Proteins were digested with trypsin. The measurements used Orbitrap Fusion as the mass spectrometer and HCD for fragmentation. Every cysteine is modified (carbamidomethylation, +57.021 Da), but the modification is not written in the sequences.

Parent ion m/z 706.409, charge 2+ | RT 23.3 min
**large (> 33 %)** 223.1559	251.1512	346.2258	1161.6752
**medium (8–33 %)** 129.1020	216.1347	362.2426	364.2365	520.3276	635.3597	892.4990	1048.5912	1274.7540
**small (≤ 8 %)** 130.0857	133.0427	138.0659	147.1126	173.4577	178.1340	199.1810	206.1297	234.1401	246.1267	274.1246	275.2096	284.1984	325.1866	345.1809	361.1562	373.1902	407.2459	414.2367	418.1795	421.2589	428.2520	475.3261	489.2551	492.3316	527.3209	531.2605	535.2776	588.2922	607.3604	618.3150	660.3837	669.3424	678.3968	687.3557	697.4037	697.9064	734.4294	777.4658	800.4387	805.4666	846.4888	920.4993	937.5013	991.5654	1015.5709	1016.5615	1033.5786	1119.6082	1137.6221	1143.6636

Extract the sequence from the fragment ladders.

The precursor appears at m/z 706.409 with charge 2+; its neutral mass is 1410.803 Da.

y series, C-terminal end first, starting from the mass of water plus a proton (19.018):
y1 147.1126: +128.0948 = K
y2 275.2096: +128.0970 = K
y3 362.2426: +87.0330 = S
y4 475.3261: +113.0835 = L/I
y5 635.3597: +160.0336 = C(+57.02)
y6 734.4294: +99.0697 = V
y7 805.4666: +71.0372 = A
y8 892.4990: +87.0324 = S
y9 991.5654: +99.0664 = V
y10 1048.5912: +57.0258 = G
y11 1161.6752: +113.0840 = L/I
y12 1274.7540: +113.0788 = L/I
From the final y ion to the full peptide (MH+): 137.06 = H

Starting from a proton (1.007), the b series reads from the N-terminus:
b2 251.1512: +250.1439 = perhaps H + L/I (order unknown)
b3 364.2365: +113.0853 = L/I
b4 421.2589: +57.0224 = G
b5 520.3276: +99.0687 = V
b6 607.3604: +87.0328 = S
b7 678.3968: +71.0364 = A
b8 777.4658: +99.0690 = V
b9 937.5013: +160.0355 = C(+57.02)
b11 1137.6221: +200.1208 = perhaps L/I + S, or T + V (order unknown)
MH+ less water exceeds the last b ion by 256.18, corresponding to perhaps K + K

The match is the peptide HLLGVSAVCISKK. Its calculated mass is 1410.802 Da. Telling L from I takes more than these masses.

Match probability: 99%
Annotated peaks: 129.1020 (y1-H2O), 130.0857 (y1-NH3), 133.0427 (Imm-C(cam)), 147.1126 (y1), 216.1347 (int SK), 223.1559 (a2), 246.1267 (int CI-CO), 251.1512 (b2), 274.1246 (int CI), 275.2096 (y2), 284.1984 (int LLG), 346.2258 (b3-H2O), 361.1562 (int CIS), 362.2426 (y3), 364.2365 (b3), 373.1902 (int VCI), 418.1795 (int SAVC), 421.2589 (b4), 475.3261 (y4), 489.2551 (int CISK), 492.3316 (a5), 520.3276 (b5), 607.3604 (b6), 635.3597 (y5), 660.3837 (b7-H2O), 678.3968 (b7), 697.4037 (precursor-H2O 2+), 697.9064 (precursor-NH3 2+), 734.4294 (y6), 777.4658 (b8), 805.4666 (y7), 892.4990 (y8), 937.5013 (b9), 991.5654 (y9), 1048.5912 (y10), 1119.6082 (b11-H2O), 1137.6221 (b11), 1143.6636 (y11-H2O), 1161.6752 (y11), 1274.7540 (y12)